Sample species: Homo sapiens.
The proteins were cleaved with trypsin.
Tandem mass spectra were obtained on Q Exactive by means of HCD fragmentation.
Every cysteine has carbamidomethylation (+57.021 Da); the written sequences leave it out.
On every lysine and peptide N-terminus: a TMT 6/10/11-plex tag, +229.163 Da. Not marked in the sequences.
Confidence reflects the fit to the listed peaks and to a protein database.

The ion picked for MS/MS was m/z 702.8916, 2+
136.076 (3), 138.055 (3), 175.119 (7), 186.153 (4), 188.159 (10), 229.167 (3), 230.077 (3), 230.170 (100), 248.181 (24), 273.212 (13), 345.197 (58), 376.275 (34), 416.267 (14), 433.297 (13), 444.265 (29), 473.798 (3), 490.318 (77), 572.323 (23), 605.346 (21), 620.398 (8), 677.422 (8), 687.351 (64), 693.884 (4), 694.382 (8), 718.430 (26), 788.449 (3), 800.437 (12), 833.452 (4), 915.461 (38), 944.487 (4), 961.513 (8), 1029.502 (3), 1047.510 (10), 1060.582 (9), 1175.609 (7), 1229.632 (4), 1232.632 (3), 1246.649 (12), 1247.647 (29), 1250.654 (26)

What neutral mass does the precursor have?
Taking the proton mass 1.00728 off the m/z and then multiplying by 2 gives 1403.769 Da.

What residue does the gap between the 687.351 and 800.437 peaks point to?
Observed difference: 113.086. Matching residue: leucine or isoleucine (L/I). Residue mass: 113.084.

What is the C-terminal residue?
Lysine, written K.

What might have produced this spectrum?
DVQDLDGGK
Conf.: 99%

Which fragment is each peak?
230.077: int DGG; 230.170: cleaved tag; 345.197: b1; 376.275: y1; 416.267: a2; 433.297: y2; 444.265: b2; 490.318: y3; 572.323: b3; 605.346: y4; 687.351: b4; 693.884: precursor-H2O²⁺; 694.382: precursor-NH3²⁺; 718.430: y5; 800.437: b5; 833.452: y6; 915.461: b6; 944.487: y7-NH3; 961.513: y7; 1029.502: b8; 1060.582: y8

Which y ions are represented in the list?
y1, y2, y3, y4, y5, y6, y7 and y8.

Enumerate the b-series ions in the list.
b1, b2, b3, b4, b5, b6 and b8.

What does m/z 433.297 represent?
m/z 433.297 represents y2, namely the last 2 residues (GK), charge 1+.

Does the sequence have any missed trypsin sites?
No missed cleavages.